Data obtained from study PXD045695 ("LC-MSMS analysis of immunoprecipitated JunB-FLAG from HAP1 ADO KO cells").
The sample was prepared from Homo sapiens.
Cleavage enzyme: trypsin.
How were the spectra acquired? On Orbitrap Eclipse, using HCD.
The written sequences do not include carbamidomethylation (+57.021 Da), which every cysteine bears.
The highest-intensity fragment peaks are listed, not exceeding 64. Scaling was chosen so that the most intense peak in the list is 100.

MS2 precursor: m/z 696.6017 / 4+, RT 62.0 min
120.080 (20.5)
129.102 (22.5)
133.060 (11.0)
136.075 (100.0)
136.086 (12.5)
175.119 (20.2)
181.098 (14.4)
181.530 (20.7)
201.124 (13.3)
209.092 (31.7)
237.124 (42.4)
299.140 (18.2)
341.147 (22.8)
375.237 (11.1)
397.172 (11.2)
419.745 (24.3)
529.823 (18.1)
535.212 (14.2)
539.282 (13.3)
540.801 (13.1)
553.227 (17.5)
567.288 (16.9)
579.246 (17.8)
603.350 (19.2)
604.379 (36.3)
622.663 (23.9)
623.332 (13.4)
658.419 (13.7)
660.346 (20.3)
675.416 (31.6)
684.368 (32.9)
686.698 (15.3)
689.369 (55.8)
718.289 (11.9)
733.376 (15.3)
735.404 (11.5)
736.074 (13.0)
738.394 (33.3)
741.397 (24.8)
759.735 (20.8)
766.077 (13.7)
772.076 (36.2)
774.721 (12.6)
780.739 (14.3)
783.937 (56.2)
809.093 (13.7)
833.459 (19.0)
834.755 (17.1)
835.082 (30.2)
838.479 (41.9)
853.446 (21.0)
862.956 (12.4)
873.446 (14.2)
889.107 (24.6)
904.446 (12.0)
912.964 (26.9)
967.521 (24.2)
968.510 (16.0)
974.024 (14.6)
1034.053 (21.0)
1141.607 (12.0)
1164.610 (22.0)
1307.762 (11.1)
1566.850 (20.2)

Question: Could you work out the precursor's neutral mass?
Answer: 2782.378 Da, i.e. (m/z − 1.00728) × 4.

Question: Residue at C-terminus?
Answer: Arginine, symbol R.

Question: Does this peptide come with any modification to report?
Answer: Nope.

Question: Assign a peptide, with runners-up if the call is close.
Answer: EPDQTFSLNRDLTGELEYATKISR
How sure: 0.99

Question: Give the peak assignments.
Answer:
mz,ion
120.080,imm. F
136.075,imm. Y
175.119,y1
201.124,internal SL
209.092,b2-18
341.147,internal PDQ
375.237,y3
419.745,y7(2+)
540.801,y9(2+)
553.227,b5-18
604.379,y5
622.663,y16(3+)
675.416,y6
684.368,y12(2+)
689.369,y18(3+)
738.394,y19(3+)
772.076,y20(3+)
838.479,y7
967.521,y8